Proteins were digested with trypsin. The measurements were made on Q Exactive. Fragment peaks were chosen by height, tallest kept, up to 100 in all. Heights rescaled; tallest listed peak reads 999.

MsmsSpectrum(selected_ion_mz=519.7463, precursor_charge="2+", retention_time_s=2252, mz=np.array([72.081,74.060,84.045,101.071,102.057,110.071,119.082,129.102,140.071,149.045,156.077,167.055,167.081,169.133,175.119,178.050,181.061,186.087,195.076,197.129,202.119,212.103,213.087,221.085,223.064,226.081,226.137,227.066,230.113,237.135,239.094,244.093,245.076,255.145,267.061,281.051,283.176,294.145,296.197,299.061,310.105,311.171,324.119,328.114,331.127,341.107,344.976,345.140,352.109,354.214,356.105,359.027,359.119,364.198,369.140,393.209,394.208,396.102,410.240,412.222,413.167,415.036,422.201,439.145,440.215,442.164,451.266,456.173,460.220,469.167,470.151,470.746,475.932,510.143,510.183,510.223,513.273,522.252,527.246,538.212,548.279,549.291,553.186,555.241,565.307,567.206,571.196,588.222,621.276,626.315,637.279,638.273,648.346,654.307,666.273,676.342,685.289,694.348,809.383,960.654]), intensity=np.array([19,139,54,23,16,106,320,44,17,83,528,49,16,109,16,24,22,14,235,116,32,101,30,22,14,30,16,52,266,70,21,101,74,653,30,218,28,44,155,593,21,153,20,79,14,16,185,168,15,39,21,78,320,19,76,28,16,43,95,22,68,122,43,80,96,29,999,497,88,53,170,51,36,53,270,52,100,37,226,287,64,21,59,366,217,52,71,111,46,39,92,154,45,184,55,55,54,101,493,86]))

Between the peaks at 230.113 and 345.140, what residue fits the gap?
The spacing comes out at 115.027. That corresponds to aspartate (D), residue mass 115.027.

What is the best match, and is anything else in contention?
TQDENPVVH (confidence 0.99)

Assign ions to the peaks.
451.266	y4
255.145	y2
156.077	y1
456.173	b4-H2O
809.383	y7
359.119	DEN internal
230.113	b2
565.307	y5
345.140	b3
296.197	PVV internal
311.171	NPV internal
74.060	a1
197.129	PV internal
588.222	b5
169.133	PV-CO internal
110.071	H immonium
244.093	QD internal
212.103	b2-H2O
694.348	y6
440.215	ENPV internal
410.240	NPVV internal
460.220	y8-H2O++
328.114	b3-NH3
245.076	DE internal
571.196	b5-NH3
237.135	y2-H2O
548.279	y5-NH3
676.342	y6-H2O
84.045	E-H2O immonium
227.066	DE-H2O internal
354.214	y3
202.119	a2
213.087	b2-NH3
101.071	Q immonium
72.081	V immonium
341.107	DEN-H2O internal
226.137	y4++
102.057	E immonium

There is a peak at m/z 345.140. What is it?
It is b3 at m/z 345.140: the first 3 residues (TQD), charge 1+.

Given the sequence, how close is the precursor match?
The error is +0.2 ppm, given a calculated m/z of 519.7462.

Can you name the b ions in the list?
b2, b3 and b5.